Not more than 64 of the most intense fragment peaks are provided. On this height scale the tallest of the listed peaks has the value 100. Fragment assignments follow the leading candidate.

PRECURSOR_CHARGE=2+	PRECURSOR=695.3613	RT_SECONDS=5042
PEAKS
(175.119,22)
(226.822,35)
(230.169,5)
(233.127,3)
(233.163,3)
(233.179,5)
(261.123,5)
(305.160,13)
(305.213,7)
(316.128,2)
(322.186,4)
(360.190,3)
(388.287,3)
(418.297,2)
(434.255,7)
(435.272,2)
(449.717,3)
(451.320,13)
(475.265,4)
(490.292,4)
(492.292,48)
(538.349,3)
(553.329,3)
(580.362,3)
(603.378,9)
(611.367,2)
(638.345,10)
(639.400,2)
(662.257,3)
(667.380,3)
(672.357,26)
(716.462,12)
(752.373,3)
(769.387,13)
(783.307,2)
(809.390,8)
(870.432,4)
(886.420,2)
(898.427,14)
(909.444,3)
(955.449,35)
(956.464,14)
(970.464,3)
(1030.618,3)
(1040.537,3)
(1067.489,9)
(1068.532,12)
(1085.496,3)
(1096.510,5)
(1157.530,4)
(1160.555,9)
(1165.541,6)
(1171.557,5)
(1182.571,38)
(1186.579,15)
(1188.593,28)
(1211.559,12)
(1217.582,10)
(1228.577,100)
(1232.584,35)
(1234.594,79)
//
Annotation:
175.119  y1 +R
322.186  y2 +F
435.272  y3 +L
492.292  y4 +G
752.373  y6 +ME
809.390  y7 +G
956.464  y8 +F
434.255  b1 +(+304.21)-T(+27.99)
638.345  b3 +FG
769.387  b4 +M
898.427  b5 +E
955.449  b6 +G
1068.532  b7 +L
305.160  y2-NH3
475.265  y4-NH3
553.329  a2
870.432  a5
1040.537  a7
305.213  cleaved tag
Best candidate: (+304.21)-T(+27.99)FGMEGLFR (strong, 90%)
Modifications: a TMTpro tag on the N-terminus and formylation on T1
Formula: C57[13C]7H97N13[15N]2O17S
Monoisotopic mass: 1388.7083 Da
Mass error: -0.2 ppm
Bond coverage: 8 of 8
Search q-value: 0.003
Measured neutral mass: 1388.708 Da

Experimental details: The peptides result from digestion with trypsin. Instrument for these spectra: Orbitrap Fusion Lumos.